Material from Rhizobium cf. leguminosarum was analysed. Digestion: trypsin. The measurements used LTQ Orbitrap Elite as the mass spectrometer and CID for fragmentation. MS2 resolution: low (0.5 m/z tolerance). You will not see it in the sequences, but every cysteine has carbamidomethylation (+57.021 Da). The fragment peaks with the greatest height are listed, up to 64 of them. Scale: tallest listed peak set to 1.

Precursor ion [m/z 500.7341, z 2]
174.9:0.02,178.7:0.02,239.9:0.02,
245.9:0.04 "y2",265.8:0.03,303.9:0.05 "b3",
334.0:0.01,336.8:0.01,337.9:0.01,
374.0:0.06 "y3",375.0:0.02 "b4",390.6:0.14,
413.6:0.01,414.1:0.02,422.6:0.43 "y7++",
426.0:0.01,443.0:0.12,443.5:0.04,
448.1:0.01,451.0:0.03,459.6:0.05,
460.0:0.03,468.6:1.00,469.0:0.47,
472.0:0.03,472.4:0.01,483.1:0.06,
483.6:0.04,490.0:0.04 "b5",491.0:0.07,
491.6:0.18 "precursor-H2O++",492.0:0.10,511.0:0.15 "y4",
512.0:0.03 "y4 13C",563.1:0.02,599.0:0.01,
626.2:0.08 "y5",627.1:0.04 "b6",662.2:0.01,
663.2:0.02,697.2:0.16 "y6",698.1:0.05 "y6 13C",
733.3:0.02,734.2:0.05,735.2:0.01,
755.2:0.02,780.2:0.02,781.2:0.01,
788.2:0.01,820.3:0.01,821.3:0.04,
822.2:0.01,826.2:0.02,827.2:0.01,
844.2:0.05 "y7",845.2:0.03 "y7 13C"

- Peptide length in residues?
  Length: 9 residues.

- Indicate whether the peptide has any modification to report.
  Yes, the peptide is modified: oxidation on M3.

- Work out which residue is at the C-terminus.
  Residue: arginine (R).

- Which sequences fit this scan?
  GVM[+15.9949]ADHQAR [99%]

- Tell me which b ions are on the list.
  b3, b4, b5 and b6.

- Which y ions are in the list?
  y2, y3, y4, y5, y6 and y7.